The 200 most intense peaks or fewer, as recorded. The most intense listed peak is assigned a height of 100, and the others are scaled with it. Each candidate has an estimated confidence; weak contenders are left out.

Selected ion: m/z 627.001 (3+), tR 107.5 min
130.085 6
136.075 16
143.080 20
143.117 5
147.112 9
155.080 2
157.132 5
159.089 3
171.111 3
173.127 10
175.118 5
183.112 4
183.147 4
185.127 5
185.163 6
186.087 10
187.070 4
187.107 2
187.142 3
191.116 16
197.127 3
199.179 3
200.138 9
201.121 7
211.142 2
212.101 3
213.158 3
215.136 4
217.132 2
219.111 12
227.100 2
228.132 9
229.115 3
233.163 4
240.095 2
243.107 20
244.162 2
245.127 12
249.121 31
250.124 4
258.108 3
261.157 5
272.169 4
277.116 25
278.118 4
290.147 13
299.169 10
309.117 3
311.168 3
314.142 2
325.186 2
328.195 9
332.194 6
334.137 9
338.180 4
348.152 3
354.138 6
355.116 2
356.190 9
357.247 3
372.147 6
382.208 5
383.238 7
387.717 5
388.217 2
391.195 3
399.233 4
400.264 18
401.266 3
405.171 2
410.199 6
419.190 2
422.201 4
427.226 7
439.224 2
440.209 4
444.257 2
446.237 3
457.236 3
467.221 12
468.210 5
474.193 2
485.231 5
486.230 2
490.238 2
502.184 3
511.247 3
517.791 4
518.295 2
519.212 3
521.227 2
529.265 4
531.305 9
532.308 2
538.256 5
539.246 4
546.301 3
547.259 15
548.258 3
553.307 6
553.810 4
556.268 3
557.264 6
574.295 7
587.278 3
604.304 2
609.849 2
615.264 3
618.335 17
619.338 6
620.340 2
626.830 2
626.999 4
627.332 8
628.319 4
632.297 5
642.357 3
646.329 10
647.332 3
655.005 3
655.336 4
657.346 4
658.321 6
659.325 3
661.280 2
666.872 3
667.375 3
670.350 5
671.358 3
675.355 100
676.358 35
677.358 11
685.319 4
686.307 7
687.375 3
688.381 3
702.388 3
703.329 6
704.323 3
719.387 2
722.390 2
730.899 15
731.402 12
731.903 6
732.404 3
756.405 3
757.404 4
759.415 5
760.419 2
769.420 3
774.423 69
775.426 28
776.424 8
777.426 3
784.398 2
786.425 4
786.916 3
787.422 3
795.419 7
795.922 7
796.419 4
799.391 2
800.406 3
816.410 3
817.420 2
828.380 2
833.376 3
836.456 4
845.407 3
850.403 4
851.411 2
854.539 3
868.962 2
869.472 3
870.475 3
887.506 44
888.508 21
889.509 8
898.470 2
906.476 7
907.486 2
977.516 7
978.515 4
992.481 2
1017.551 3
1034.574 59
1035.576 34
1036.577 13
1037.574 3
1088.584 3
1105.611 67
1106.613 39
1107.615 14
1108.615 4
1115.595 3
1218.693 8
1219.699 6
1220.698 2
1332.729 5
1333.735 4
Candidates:
* AAFEGANIAFLVGSMPRK 99%
Modified residues: none; Chemical formula: C85H135N23O23S; Share of listed intensity explained: 72%; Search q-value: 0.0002
Peak annotations: 147.11 (y1+) | 400.26 (y3+) | 531.31 (y4+) | 618.34 (y5+) | 675.36 (y6+) | 338.18 (y6++) | 774.42 (y7+) | 387.72 (y7++) | 887.51 (y8+) | 444.26 (y8++) | 1034.57 (y9+) | 517.79 (y9++) | 1105.61 (y10+) | 553.31 (y10++) | 1218.69 (y11+) | 609.85 (y11++) | 1332.73 (y12+) | 666.87 (y12++) | 702.39 (y13++) | 730.90 (y14++) | 795.42 (y15++) | 868.96 (y16++) | 143.08 (b2+) | 290.15 (b3+) | 419.19 (b4+) | 845.41 (b9+) | 992.48 (b10+) | 130.09 (y1-NH3+) | 383.24 (y3-NH3+) | 657.35 (y6-H2O+) | 757.40 (y7-NH3+) | 870.48 (y8-NH3+) | 1017.55 (y9-NH3+) | 1088.58 (y10-NH3+) | 722.39 (y14-NH3++) | 786.92 (y15-NH3++) | 828.38 (b9-NH3+) | 391.20 (a4+) | 817.42 (a9+) | 627.00 (precursor+++) | 157.13 (IA-CO internal) | 185.13 (IA internal) | 185.16 (LV-CO internal) | 186.09 (AN internal) | 187.07 (EG internal) | 191.12 (AF-CO internal) | 200.14 (NI-CO internal) | 213.16 (LV internal) | 219.11 (AF internal) | 228.13 (NI internal) | 233.16 (FL-CO internal) | 240.10 (EGA-H2O internal) | 243.11 (GAN internal) | 249.12 (FE-CO internal) | 258.11 (EGA internal) | 261.16 (FL internal) | 277.12 (FE internal) | 299.17 (ANI internal) | 332.19 (IAF internal) | 334.14 (FEG internal) | 348.15 (AFE internal) | 356.19 (GANI internal) | 372.15 (EGAN internal) | 405.17 (AFEG internal) | 446.24 (NIAF internal) | 250.12 (FE-CO internal 13C) | 278.12 (FE internal 13C) | 388.22 (y7++ 13C) | 401.27 (y3+ 13C) | 518.30 (y9++ 13C) | 532.31 (y4+ 13C) | 553.81 (y10++ 13C) | 619.34 (y5+ 13C) | 620.34 (y5+ 13C2) | 627.33 (precursor+++ 13C) | 667.38 (y12++ 13C) | 676.36 (y6+ 13C) | 677.36 (y6+ 13C2) | 731.40 (y14++ 13C) | 731.90 (y14++ 13C2) | 732.40 (y14++ 13C3) | 775.43 (y7+ 13C) | 776.42 (y7+ 13C2) | 777.43 (y7+ 13C3) | 787.42 (y15-NH3++ 13C) | 795.92 (y15++ 13C) | 796.42 (y15++ 13C2) | 869.47 (y16++ 13C) | 888.51 (y8+ 13C) | 889.51 (y8+ 13C2) | 1035.58 (y9+ 13C) | 1036.58 (y9+ 13C2) | 1037.57 (y9+ 13C3) | 1106.61 (y10+ 13C) | 1107.62 (y10+ 13C2) | 1108.62 (y10+ 13C3) | 1219.70 (y11+ 13C) | 1220.70 (y11+ 13C2) | 1333.74 (y12+ 13C)

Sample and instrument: Recorded for this sample: organism: Homo sapiens; material: dental calculus (archaeological). Cleavage enzyme: trypsin. Fragmentation by HCD; spectra measured on Q Exactive Plus.